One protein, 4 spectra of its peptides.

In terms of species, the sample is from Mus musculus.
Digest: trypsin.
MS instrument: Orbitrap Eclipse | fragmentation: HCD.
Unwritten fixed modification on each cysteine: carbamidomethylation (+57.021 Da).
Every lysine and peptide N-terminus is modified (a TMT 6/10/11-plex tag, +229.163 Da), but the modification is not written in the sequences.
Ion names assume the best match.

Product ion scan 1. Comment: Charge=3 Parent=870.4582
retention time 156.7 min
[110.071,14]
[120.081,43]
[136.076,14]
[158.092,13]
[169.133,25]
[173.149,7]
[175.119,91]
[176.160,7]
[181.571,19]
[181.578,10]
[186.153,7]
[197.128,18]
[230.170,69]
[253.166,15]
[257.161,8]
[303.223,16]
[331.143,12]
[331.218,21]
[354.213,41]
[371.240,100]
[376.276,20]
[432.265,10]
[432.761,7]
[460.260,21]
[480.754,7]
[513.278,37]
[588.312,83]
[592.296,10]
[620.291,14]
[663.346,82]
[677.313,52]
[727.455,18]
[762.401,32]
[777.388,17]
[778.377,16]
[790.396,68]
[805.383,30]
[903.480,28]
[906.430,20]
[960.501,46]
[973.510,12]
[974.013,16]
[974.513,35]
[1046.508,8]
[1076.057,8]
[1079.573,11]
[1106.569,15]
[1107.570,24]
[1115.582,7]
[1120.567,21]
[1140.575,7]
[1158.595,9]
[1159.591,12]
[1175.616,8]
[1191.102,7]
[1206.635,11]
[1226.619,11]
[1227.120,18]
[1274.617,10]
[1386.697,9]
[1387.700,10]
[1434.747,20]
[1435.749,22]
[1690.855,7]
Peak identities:
- y1 +R, 175.12
- y3 +PV, 371.24
- y5 +YE, 663.35
- y6 +D, 778.38
- y7 +Q, 906.43
- y9 +LR, 1175.62
- y9^2, 588.31
- b1 +T, 331.22
- b2 +E, 460.26
- b3 +C, 620.29
- b4 +G, 677.31
- b5 +L, 790.40
- b6 +L, 903.48
- b7 +G, 960.50
- b8 +F, 1107.57
- b9 +V, 1206.64
- b11 +LD, 1434.75
- b15^2, 974.01
- y1-NH3, 158.09
- y2-NH3, 257.16
- y3-NH3, 354.21
- y9-NH3, 1158.60
- y11-NH3, 1386.70
- b18-H2O^2, 1159.59
- a1, 303.22
- a2, 432.27
- a3, 592.30
- a5, 762.40
- a8, 1079.57
- internal PV-CO, 169.13
- internal PV, 197.13
- internal CGL, 331.14
- internal DLRQ, 513.28
- imm(F), 120.08
- imm(Y), 136.08
- cleaved tag, 230.17
- b15^2+i, 974.51
- y11-NH3+i, 1387.70
- b11+i, 1435.75
Peptide matches:
1. TECGLLGFVLDLRQDYEPVR (confidence 99%)

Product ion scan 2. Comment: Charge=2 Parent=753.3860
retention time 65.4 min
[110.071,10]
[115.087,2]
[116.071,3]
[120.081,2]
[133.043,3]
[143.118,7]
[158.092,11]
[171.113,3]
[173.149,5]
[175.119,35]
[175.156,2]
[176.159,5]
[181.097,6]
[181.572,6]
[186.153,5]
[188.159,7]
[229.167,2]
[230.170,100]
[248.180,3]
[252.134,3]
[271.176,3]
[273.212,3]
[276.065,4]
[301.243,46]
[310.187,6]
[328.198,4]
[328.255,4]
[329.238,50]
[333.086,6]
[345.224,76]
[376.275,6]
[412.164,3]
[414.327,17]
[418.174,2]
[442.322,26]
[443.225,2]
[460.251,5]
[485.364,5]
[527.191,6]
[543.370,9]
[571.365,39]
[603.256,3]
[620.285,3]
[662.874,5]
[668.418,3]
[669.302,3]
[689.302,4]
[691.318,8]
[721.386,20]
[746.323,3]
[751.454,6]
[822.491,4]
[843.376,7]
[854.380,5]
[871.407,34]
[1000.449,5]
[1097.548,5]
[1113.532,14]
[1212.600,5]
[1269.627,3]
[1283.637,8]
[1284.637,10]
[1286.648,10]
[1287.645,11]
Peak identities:
- y1 +R, 175.12
- y3 +GL, 345.22
- y4 +D, 460.25
- y5 +C, 620.29
- y6 +A, 691.32
- b1 +V, 329.24
- b2 +I, 442.32
- b3 +E, 571.37
- b4 +P, 668.42
- y1-NH3, 158.09
- y2-NH3, 271.18
- y3-NH3, 328.20
- y4-NH3, 443.23
- y5-NH3, 603.26
- y8-CH4SO, 871.41
- y9-CH4SO, 1000.45
- y10-CH4SO, 1113.53
- b5-CH4SO, 751.45
- b6-CH4SO, 822.49
- b8-CH4SO, 1097.55
- a1, 301.24
- a2, 414.33
- a3, 543.37
- p-CH4SO^2, 721.39
- internal GL-CO, 143.12
- internal GL, 171.11
- internal CD, 276.07
- internal CDG, 333.09
- imm(C(cam)), 133.04
- cleaved tag, 230.17
Peptide matches:
1. VIEPM(+15.99)ACDGLR (confidence 99%)

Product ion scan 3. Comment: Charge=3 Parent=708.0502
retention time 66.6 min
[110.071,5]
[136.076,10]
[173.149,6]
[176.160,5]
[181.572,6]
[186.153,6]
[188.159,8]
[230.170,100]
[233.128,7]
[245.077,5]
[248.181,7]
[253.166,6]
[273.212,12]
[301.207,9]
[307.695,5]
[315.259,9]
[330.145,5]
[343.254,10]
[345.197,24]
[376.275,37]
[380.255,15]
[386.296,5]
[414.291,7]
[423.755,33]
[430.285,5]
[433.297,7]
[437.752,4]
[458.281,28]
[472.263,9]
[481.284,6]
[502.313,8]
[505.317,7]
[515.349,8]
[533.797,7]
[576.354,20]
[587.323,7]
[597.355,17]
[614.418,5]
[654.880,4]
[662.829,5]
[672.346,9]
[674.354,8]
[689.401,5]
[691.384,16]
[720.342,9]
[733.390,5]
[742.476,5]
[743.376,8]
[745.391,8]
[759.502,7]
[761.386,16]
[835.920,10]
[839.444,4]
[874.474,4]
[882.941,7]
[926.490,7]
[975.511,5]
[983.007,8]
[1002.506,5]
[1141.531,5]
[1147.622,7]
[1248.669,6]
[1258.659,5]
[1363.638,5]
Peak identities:
- y1 +K, 376.28
- y4 +QVR, 759.50
- y4^2, 380.26
- y6^2 +SD, 481.28
- y8 +GE, 1147.62
- y9 +T, 1248.67
- b1 +I, 343.25
- b2 +D, 458.28
- b3 +E, 587.32
- b4 +S, 674.35
- b5 +S, 761.39
- b6 +L, 874.47
- b7 +T, 975.51
- b11, 1363.64
- y2-NH3, 515.35
- y3-NH3, 614.42
- y4-NH3, 742.48
- b5-H2O, 743.38
- a1, 315.26
- a2, 430.29
- a5, 733.39
- cleaved tag, 230.17
Peptide matches:
1. IDESSLTGESDQVRK (confidence 99%)

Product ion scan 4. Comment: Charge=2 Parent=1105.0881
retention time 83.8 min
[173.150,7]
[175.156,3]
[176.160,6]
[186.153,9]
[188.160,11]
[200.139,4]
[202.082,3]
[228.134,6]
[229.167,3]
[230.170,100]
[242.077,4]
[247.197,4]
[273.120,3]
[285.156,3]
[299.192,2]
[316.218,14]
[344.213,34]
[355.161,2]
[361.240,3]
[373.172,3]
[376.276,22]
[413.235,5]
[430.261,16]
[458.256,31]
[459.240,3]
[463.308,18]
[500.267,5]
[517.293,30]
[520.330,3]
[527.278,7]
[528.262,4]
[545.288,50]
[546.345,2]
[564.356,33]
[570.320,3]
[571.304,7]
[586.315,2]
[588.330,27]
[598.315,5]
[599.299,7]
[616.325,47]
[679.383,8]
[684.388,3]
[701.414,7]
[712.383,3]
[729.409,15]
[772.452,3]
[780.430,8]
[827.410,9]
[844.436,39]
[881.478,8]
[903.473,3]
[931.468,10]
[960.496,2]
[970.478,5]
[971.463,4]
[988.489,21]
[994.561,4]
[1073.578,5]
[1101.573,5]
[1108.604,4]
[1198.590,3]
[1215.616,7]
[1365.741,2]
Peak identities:
- y1 +K, 376.28
- y2 +S, 463.31
- y3 +T, 564.36
- y4 +D, 679.38
- y5 +T, 780.43
- y6 +T, 881.48
- y7 +L, 994.56
- y8 +N, 1108.60
- y11 +SGI, 1365.74
- b1 +N, 344.21
- b2 +N, 458.26
- b3 +S, 545.29
- b4 +A, 616.33
- b5 +I, 729.41
- b6 +D, 844.44
- b7 +S, 931.47
- b8 +G, 988.49
- b9 +I, 1101.57
- b10 +N, 1215.62
- y3-H2O, 546.35
- b3-H2O, 527.28
- b3-NH3, 528.26
- b4-H2O, 598.32
- b4-NH3, 599.30
- b5-NH3, 712.38
- b6-NH3, 827.41
- b8-H2O, 970.48
- b8-NH3, 971.46
- b10-NH3, 1198.59
- a1, 316.22
- a2, 430.26
- a3, 517.29
- a4, 588.33
- a5, 701.41
- a7, 903.47
- a8, 960.50
- a9, 1073.58
- internal IN-CO, 200.14
- internal NS, 202.08
- internal IN, 228.13
- internal NSA, 273.12
- internal GIN, 285.16
- internal IDSG, 373.17
- cleaved tag, 230.17
Peptide matches:
1. NNSAIDSGINLTTDTSK (confidence 99%)

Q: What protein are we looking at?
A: Plasma membrane calcium-transporting ATPase 2 (Atp2b2, Q9R0K7).

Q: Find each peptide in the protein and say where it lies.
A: IDESSLTGESDQVRK (236-250), TECGLLGFVLDLRQDYEPVR (524-543), VIEPMACDGLR (615-625), NNSAIDSGINLTTDTSK (1164-1180).

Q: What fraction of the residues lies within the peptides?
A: The coverage comes to 63 of 1198 residues, or 5%.